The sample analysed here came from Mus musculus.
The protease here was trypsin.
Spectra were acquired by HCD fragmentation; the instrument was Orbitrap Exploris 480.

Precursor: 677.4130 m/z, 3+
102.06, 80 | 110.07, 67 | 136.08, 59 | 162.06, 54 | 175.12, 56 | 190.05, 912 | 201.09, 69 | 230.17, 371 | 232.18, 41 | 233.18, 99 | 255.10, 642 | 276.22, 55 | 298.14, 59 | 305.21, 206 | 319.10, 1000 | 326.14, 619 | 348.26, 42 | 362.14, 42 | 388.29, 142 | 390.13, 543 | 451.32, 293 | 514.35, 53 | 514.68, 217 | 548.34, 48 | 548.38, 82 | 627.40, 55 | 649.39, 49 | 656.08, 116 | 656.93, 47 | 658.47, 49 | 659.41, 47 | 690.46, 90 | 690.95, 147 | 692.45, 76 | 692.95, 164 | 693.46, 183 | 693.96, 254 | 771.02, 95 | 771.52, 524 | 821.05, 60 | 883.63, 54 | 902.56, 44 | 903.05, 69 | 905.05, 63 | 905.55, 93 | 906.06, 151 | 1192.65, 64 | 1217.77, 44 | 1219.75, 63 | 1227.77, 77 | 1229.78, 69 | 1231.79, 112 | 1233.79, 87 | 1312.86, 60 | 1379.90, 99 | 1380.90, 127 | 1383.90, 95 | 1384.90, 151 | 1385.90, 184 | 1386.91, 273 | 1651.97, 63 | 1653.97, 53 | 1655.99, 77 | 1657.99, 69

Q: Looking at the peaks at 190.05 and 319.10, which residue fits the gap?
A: Observed difference: 129.05. Matching residue: glutamate (E). Residue mass: 129.04.

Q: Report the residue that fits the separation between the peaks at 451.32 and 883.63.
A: Delta = 432.31; match: lysine (K) with a TMTpro tag (residue mass 432.30).

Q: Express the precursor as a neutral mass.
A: 2029.217 Da; that is (m/z − 1.00728) times 3.

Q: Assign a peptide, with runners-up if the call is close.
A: [Acetyl]-M[Oxidation]EAVPEK[TMTpro]K[TMTpro]K[TMTpro] - secure

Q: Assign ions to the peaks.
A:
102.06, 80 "imm. E" | 110.07, 67 "?" | 136.08, 59 "?" | 162.06, 54 "a1" | 175.12, 56 "?" | 190.05, 912 "b1" | 201.09, 69 "?" | 230.17, 371 "?" | 232.18, 41 "?" | 233.18, 99 "?" | 255.10, 642 "b2-CH4SO" | 276.22, 55 "?" | 298.14, 59 "?" | 305.21, 206 "tag ion" | 319.10, 1000 "b2" | 326.14, 619 "b3-CH4SO" | 348.26, 42 "?" | 362.14, 42 "a3" | 388.29, 142 "?" | 390.13, 543 "b3" | 451.32, 293 "y1" | 514.35, 53 "?" | 514.68, 217 "?" | 548.34, 48 "?" | 548.38, 82 "?" | 627.40, 55 "?" | 649.39, 49 "?" | 656.08, 116 "p-CH4SO(3+)" | 656.93, 47 "?" | 658.47, 49 "y3(2+)" | 659.41, 47 "int. PEK[TMTpro]" | 690.46, 90 "?" | 690.95, 147 "?" | 692.45, 76 "?" | 692.95, 164 "?" | 693.46, 183 "?" | 693.96, 254 "?" | 771.02, 95 "?" | 771.52, 524 "y5(2+)" | 821.05, 60 "y6(2+)" | 883.63, 54 "y2" | 902.56, 44 "?" | 903.05, 69 "?" | 905.05, 63 "?" | 905.55, 93 "?" | 906.06, 151 "?" | 1192.65, 64 "?" | 1217.77, 44 "?" | 1219.75, 63 "?" | 1227.77, 77 "?" | 1229.78, 69 "?" | 1231.79, 112 "?" | 1233.79, 87 "?" | 1312.86, 60 "?" | 1379.90, 99 "?" | 1380.90, 127 "?" | 1383.90, 95 "?" | 1384.90, 151 "?" | 1385.90, 184 "?" | 1386.91, 273 "?" | 1651.97, 63 "?" | 1653.97, 53 "?" | 1655.99, 77 "?" | 1657.99, 69 "?"

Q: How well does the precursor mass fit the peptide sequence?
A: theoretical_mz=677.4094; error=+5.3 ppm.

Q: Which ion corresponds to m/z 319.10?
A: m/z 319.10 is b2: the first 2 residues (ME), charge 1+.

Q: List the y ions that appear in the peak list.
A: y1, y2, y3, y5 and y6.

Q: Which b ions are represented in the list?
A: b1, b2 and b3.